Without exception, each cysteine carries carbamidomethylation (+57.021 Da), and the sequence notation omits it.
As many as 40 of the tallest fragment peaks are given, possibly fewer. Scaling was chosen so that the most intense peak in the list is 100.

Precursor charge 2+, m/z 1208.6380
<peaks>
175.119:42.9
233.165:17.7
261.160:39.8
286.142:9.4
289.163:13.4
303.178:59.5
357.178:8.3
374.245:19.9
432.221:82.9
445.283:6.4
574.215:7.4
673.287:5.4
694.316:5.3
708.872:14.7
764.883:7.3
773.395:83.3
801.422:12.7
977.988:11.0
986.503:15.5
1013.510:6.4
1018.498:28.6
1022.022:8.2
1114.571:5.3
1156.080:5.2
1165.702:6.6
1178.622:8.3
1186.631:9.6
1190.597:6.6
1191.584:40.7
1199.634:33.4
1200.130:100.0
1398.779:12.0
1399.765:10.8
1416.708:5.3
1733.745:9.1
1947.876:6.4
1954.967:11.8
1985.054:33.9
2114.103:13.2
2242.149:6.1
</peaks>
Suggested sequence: IFIAPTLDENKRPLNFDEQR - 99%
Mods: none | Elemental formula: C108H170N30O33 | Precursor mass error: +2.8 ppm | Bond coverage: 11 of 19 | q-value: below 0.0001 | Protein: tyrosinase (A0A8R2R5Q3) | Residues: 504-523 | Protein's organism: Bombyx mori | Neutral mass: 2415.261 Da | Residues the ladder does not order: I1-F2, P5-D8, K11-R12, P13-N15, F16-D17
Matched peaks:
- 1200.130: precursor-NH3^2
- 773.395: y12^2
- 432.221: y3
- 303.178: y2
- 175.119: y1
- 261.160: b2
- 1985.054: b17
- 1199.634: precursor-H2O^2
- 1018.498: y8
- 374.245: b3
- 233.165: a2
- 986.503: y16^2
- 708.872: y11^2
- 2114.103: b18
- 1398.779: b12
- 1954.967: y16-NH3
- 977.988: y16-NH3^2
- 1022.022: y17^2
- 764.883: y12-NH3^2
- 1013.510: y17-NH3^2
- 445.283: b4
- 2242.149: b19
- 1114.571: b10
- 694.316: y5

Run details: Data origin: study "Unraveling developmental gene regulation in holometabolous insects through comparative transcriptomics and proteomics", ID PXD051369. The sample was sourced from Bombyx mori. Digestion of the proteins employed trypsin. The measurements used Orbitrap Exploris 480 as the mass spectrometer and HCD for fragmentation.